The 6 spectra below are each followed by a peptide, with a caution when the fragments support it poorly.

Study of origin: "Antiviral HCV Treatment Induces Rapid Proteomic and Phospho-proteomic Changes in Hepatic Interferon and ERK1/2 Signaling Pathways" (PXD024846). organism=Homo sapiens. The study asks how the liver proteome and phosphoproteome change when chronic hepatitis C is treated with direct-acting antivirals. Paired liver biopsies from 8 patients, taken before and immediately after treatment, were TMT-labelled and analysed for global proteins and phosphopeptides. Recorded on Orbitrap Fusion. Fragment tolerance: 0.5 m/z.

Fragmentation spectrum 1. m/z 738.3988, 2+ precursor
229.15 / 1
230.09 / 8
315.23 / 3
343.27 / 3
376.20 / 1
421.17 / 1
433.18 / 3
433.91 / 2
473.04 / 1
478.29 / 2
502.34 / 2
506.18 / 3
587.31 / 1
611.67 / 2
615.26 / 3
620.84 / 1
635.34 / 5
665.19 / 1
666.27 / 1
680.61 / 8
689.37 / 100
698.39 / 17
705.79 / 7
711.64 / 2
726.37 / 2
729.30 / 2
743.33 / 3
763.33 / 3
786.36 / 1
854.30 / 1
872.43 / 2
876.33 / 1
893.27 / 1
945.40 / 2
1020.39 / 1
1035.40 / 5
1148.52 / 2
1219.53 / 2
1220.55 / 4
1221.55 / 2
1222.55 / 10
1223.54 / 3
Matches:
1) [+229.1629]-LYEQLS[+79.9663]GK[+229.1629] | 99%
Modifications: a TMT 6/10/11-plex tag on the N-terminus, phosphorylation on S6 and a TMT 6/10/11-plex tag on K8; Backbone bonds with an ion: 5 of 7; Protein match: Phosphatidylethanolamine-binding protein 1 (PEBP1, P30086); Precursor neutral mass: 1474.783 Da; Stretches of unproven order: L5-S6, G7-K8
Peaks accounted for: 433.18: y2; 343.27: b1; 506.18: b2; 635.34: b3; 763.33: b4; 502.34: y3-H3PO4; 615.26: y4-H3PO4; 743.33: y5-H3PO4; 872.43: y6-H3PO4; 1035.40: y7-H3PO4; 945.40: b6-H3PO4; 315.23: a1; 689.37: prec-H3PO4++

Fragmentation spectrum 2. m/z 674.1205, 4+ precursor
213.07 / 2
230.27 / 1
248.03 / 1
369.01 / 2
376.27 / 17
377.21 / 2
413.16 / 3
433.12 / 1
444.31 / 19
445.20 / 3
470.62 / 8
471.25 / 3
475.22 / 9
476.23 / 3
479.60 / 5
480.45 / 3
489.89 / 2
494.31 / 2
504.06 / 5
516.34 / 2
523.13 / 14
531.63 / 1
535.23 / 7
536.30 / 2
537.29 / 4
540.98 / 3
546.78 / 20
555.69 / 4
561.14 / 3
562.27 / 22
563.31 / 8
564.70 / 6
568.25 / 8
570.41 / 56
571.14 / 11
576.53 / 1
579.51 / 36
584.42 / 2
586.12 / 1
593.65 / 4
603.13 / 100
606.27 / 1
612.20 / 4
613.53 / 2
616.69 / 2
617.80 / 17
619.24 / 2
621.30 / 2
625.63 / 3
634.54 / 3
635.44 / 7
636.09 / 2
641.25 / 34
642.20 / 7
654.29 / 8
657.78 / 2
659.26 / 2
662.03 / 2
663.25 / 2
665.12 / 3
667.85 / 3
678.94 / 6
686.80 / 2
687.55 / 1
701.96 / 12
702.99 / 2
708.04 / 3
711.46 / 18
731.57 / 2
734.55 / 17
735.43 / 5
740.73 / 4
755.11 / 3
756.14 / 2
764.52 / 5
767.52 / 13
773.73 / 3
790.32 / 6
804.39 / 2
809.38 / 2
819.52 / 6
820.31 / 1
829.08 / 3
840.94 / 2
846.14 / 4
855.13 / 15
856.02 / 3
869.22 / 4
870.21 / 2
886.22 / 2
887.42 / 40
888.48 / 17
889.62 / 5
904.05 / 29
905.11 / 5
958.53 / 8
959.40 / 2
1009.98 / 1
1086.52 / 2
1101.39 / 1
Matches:
1) [+229.1629]-GGLK[+229.1629]GS[+79.9663]EVGFHGAAPDISVK[+229.1629] | 99%
Modifications: a TMT 6/10/11-plex tag on the N-terminus, a TMT 6/10/11-plex tag on K4, phosphorylation on S6 and a TMT 6/10/11-plex tag on K20; Backbone bonds with an ion: 8 of 19; Protein match: Neuroblast differentiation-associated protein AHNAK (AHNAK, Q09666); Precursor neutral mass: 2692.453 Da; Stretches of unproven order: G1-F10, G12-A13, D16-I17
Peaks accounted for: 376.27: y1; 475.22: y2; 562.27: y3; 790.32: y5; 887.42: y6; 444.31: y6++; 958.53: y7; 612.20: y10++; 804.39: b11++; 579.51: b13+++; 904.05: b14++; 603.13: b14+++; 711.46: b17+++; 535.23: b7-H3PO4++; 686.80: b10-H3PO4++; 523.13: b12-H3PO4+++; 855.13: b14-H3PO4++; 570.41: b14-H3PO4+++; 641.25: b16-H3PO4+++; 470.62: b6-H3PO4++ or y12-H2O+++; 377.21: y1 isotope; 476.23: y2 isotope; 563.31: y3 isotope; 888.48: y6 isotope; 959.40: y7 isotope

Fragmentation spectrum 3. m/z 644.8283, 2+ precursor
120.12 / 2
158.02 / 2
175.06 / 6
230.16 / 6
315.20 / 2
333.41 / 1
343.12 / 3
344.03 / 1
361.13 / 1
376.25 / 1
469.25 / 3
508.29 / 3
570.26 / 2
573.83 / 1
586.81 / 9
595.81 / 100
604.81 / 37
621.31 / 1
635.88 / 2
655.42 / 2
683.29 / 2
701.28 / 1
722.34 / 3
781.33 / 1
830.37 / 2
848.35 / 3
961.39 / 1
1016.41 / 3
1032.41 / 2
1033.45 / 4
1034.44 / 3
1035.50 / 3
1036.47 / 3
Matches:
1) [+229.1629]-IGS[+79.9663]TIFGER | 95%
Modifications: a TMT 6/10/11-plex tag on the N-terminus and phosphorylation on S3; Backbone bonds with an ion: 4 of 8; Protein match: Pyridoxal phosphate homeostasis protein (PLPBP, O94903); Precursor neutral mass: 1287.642 Da; Stretches of unproven order: I1-S3, T4-I5, G7-E8
Peaks accounted for: 175.06: y1; 361.13: y3; 508.29: y4; 722.34: y6; 781.33: b5; 848.35: y8-H3PO4; 469.25: b3-H3PO4; 570.26: b4-H3PO4; 683.29: b5-H3PO4; 830.37: b6-H3PO4; 1016.41: b8-H3PO4; 315.20: a1; 595.81: prec-H3PO4++; 120.12: F immonium

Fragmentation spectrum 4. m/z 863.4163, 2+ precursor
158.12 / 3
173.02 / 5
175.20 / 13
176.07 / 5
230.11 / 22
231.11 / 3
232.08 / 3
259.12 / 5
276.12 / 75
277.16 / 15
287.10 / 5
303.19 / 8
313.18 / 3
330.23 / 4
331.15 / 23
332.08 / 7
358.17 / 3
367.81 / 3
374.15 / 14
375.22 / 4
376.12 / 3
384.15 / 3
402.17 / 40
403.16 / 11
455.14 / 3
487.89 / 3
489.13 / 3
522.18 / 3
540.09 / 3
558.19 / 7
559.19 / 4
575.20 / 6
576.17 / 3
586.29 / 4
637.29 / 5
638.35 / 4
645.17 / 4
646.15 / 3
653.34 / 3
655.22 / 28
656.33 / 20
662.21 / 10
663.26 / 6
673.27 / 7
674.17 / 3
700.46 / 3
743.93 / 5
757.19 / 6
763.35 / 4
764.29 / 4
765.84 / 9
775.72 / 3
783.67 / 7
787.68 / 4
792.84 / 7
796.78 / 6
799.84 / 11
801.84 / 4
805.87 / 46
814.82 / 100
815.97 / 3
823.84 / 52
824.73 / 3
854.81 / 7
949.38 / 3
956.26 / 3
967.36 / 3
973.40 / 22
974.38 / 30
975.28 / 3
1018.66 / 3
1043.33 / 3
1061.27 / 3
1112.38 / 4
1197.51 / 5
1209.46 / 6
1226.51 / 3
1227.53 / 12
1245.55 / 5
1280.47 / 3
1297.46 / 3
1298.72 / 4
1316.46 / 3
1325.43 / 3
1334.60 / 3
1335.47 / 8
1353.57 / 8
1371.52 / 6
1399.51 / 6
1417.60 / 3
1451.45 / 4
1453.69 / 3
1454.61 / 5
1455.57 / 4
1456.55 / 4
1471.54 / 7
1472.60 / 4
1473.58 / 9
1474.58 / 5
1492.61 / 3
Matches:
1) [+229.1629]-TAPSS[+79.9663]PLTSPSDTR | 95%
Modifications: a TMT 6/10/11-plex tag on the N-terminus and phosphorylation on S5; Backbone bonds with an ion: 11 of 13; Protein match: Testis-expressed protein 2 (TEX2, Q8IWB9); Precursor neutral mass: 1724.818 Da; Stretches of unproven order: P6-L7, P10-S11
Peaks accounted for: 175.20: y1; 276.12: y2; 575.20: y5; 662.21: y6; 763.35: y7; 973.40: y9; 1227.53: y11; 331.15: b1; 402.17: b2; 586.29: b4; 1335.47: b11; 158.12: y1-NH3; 259.12: y2-NH3; 645.17: y6-NH3; 1209.46: y11-H2O; 1226.51: y12-H3PO4; 384.15: b2-H2O; 655.22: b5-H3PO4; 1453.69: b13-H3PO4; 303.19: a1; 374.15: a2; 814.82: prec-H3PO4++; 403.16: b2 isotope

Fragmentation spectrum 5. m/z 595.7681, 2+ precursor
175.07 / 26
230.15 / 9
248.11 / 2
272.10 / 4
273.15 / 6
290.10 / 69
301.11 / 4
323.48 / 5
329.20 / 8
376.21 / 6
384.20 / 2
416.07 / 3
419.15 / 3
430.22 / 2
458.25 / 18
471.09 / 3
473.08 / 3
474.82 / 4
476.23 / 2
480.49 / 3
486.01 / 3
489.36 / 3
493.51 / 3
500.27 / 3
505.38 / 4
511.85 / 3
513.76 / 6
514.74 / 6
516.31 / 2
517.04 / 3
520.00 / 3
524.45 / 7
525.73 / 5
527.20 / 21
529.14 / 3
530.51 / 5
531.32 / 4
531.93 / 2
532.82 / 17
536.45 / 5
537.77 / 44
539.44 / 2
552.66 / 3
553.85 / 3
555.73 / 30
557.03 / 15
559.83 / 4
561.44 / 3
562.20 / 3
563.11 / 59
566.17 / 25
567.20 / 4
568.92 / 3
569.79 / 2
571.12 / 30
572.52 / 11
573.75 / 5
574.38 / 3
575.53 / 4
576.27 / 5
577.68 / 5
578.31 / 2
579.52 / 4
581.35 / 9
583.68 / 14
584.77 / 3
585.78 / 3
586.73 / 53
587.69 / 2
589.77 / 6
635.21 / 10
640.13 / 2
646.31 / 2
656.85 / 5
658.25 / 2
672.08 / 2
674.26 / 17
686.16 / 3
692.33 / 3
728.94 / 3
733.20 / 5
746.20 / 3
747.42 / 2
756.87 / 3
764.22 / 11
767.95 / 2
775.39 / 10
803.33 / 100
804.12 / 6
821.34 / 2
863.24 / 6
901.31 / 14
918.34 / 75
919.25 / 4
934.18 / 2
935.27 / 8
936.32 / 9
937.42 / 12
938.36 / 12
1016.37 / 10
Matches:
1) [+229.1629]-VES[+79.9663]FEDR | 99%
Modifications: a TMT 6/10/11-plex tag on the N-terminus and phosphorylation on S3; Backbone bonds with an ion: 6 of 6; Protein match: FYVE, RhoGEF and PH domain-containing protein 5 (FGD5, Q6ZNL6); Precursor neutral mass: 1189.522 Da; Stretches of unproven order: none
Peaks accounted for: 175.07: y1; 290.10: y2; 419.15: y3; 566.17: y4; 733.20: y5; 329.20: b1; 458.25: b2; 901.31: b5; 1016.37: b6; 272.10: y2-H2O; 635.21: y5-H3PO4; 764.22: y6-H3PO4; 527.20: b3-H3PO4; 674.26: b4-H3PO4; 803.33: b5-H3PO4; 918.34: b6-H3PO4; 301.11: a1; 430.22: a2; 586.73: prec-H2O++; 567.20: y4 isotope; 919.25: b6-H3PO4 isotope

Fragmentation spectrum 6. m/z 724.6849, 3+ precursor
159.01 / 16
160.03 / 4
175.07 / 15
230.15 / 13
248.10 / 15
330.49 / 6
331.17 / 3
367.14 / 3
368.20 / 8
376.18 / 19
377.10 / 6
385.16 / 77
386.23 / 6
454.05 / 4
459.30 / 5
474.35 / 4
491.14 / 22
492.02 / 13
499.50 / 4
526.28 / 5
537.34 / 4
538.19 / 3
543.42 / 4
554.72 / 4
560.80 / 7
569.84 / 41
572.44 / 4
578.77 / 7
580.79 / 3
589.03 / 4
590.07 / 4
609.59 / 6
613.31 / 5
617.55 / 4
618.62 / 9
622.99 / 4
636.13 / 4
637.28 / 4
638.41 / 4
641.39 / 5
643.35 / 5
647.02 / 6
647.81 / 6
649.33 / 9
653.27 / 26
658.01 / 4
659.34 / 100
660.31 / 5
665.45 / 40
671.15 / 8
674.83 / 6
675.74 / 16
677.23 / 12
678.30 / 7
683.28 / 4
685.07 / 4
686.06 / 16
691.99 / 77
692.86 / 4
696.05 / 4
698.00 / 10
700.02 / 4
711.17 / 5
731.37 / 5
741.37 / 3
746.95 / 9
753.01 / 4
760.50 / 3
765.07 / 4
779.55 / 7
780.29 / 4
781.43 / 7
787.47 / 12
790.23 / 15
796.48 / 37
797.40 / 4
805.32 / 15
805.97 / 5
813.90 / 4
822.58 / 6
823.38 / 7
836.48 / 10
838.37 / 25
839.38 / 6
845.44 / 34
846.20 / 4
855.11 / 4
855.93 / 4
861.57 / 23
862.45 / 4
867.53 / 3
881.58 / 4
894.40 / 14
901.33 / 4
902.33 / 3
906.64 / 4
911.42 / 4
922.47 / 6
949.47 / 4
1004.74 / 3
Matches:
1) [+229.1629]-TQLSQGRS[+79.9663]S[+79.9663]PQLDPLR | 80%
2) [+229.1629]-TQLS[+79.9663]QGRSS[+79.9663]PQLDPLR | 15%
Too few site-determining ions to place the modification firmly.
Protein match: Protein LSM14 homolog A (LSM14A, Q8ND56); Precursor neutral mass: 2171.033 Da
Peaks accounted for for the first candidate: 175.07: y1; 385.16: y3; 613.31: y5; 741.37: y6; 838.37: y7; 331.17: b1; 459.30: b2; 230.15: b2++; 572.44: b3; 659.34: b4; 787.47: b5; 618.62: b9-H3PO4++; 731.37: b11-H3PO4++; 845.44: b13-H3PO4++; 894.40: b13++ or b14-H3PO4++; 691.99: prec-H3PO4+++; 386.23: y3 isotope; 660.31: b4 isotope; 839.38: y7 isotope